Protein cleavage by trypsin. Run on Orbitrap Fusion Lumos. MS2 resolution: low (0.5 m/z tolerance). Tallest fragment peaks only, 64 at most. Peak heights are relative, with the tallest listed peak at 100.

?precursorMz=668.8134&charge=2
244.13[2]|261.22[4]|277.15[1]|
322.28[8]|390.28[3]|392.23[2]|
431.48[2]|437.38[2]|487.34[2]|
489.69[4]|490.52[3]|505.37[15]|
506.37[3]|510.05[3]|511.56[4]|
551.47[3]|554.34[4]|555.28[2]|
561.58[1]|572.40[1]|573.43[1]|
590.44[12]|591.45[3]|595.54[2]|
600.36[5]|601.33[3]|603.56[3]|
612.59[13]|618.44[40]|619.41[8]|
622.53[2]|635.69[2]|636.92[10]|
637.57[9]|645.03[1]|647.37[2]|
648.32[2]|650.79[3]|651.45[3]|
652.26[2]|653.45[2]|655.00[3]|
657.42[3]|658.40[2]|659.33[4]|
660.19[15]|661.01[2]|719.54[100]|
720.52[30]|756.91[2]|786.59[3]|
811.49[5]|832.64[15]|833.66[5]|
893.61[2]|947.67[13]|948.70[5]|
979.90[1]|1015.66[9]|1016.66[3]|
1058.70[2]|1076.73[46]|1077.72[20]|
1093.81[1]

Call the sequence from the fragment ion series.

The 2+ precursor ion, m/z 668.8134, has neutral mass 1335.612 Da.

y ladder, read from the C-terminal end, beginning with water plus a proton (19.018):
y2 322.28: +303.26 = a mass that would fit F + R, or M(+15.99) + R
y3 437.38: +115.10 = D
y4 551.47: +114.09 = N
y5 622.53: +71.06 = A
y6 719.54: +97.01 = P
y7 832.64: +113.10 = L/I
y8 947.67: +115.03 = D
y9 1076.73: +129.06 = E
MH+ - last y ion: 259.89 = a mass that would fit E + M, or F + L/I, or L/I + M(+15.99), or P + Y

b series, reading in from the N-terminus, initial value a proton (1.007):
b2 261.22: +260.21 = a mass that would fit E + M, or F + L/I, or L/I + M(+15.99), or P + Y
b3 390.28: +129.06 = E
b4 505.37: +115.09 = D
b5 618.44: +113.07 = L/I
b7 786.59: +168.15 = a mass that would fit A + P
b9 1015.66: +229.07 = a mass that would fit D + N, or K/Q + T
Gap from the last b ion to MH+ - H2O: 302.95 = a mass that would fit F + R, or M(+15.99) + R

Result: [260.21 Da]EDLPAND[303.26 Da], incomplete where a mass is shown. Leu and Ile weigh the same, so both are written L.

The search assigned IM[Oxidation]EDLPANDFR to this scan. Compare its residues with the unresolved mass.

IM[Oxidation] weighs 260.119, for the gap of 260.21.
FR weighs 303.170, for the gap of 303.26.
Its calculated mass is 1335.613 Da, and the precursor gives 1335.612.

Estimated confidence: confident
Peak annotations: y6 at 719.54; y9 at 1076.73; b5 at 618.44; y6 isotope at 720.52; y9 isotope at 1077.72; p-H2O^2 at 660.19; b4 at 505.37; y7 at 832.64; y10^2 at 612.59; y8 at 947.67; a5 at 590.44; b9 at 1015.66; y2 at 322.28; b5 isotope at 619.41; b5-H2O at 600.36; y8 isotope at 948.70; y7 isotope at 833.66; b2 at 261.22; b9 isotope at 1016.66; b3 at 390.28; y4 at 551.47; b7 at 786.59; b5-H2O isotope at 601.33; b4 isotope at 506.37; y3 at 437.38; y5 at 622.53; b4-H2O at 487.34